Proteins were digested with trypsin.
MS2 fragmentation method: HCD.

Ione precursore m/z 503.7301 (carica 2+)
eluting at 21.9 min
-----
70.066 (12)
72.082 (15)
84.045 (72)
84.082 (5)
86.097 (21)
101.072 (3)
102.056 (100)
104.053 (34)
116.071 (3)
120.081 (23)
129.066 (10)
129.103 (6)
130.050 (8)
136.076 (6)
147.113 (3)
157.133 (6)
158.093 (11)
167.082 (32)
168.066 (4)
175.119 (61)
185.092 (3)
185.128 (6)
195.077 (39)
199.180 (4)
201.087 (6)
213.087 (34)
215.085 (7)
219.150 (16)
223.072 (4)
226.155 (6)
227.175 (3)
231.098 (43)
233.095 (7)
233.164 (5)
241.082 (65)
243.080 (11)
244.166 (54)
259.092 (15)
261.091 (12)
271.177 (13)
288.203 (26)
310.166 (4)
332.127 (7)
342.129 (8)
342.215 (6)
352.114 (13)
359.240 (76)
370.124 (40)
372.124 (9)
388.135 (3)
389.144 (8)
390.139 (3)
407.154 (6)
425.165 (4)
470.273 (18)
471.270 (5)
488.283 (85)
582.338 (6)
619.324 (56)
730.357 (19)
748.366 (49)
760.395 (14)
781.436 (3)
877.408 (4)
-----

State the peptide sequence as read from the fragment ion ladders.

The precursor at m/z 503.7301, charge 2+, has a neutral mass of 1005.446 Da.

y ladder from the C-terminus, baseline water + proton = 19.018:
y1 175.119: +156.101 = R
y2 288.203: +113.084 = L/I
y3 359.240: +71.037 = A
y4 488.283: +129.043 = E
y5 619.324: +131.041 = M
y6 748.366: +129.042 = E
y7 877.408: +129.042 = E
Subtracting the last y ion from MH+: 129.04 = E

The b-ion series, read from the N-terminus, with a start of 1.007 (one proton):
b2 259.092: +258.085 = a gap consistent with E + E
b3 388.135: +129.043 = E

Calculated mass 1005.444 Da; matched peptide EEEMEALR. The ladders do not distinguish L from I.

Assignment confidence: near certain, 99%
Annotation: [(84.045, "immonium E-H2O"), (86.097, "immonium L/I"), (102.056, "a1"), (104.053, "immonium M"), (157.133, "internal AL-CO"), (158.093, "y1-NH3"), (175.119, "y1"), (185.128, "internal AL"), (201.087, "internal EA"), (231.098, "a2"), (233.095, "internal EM-CO"), (241.082, "b2-H2O"), (243.080, "internal EM-H2O"), (259.092, "b2"), (261.091, "internal EM"), (271.177, "y2-NH3"), (288.203, "y2"), (310.166, "y5^2+"), (332.127, "internal MEA"), (342.215, "y3-NH3"), (359.240, "y3"), (370.124, "b3-H2O"), (388.135, "b3"), (470.273, "y4-H2O"), (488.283, "y4"), (619.324, "y5"), (730.357, "y6-H2O"), (748.366, "y6"), (877.408, "y7")]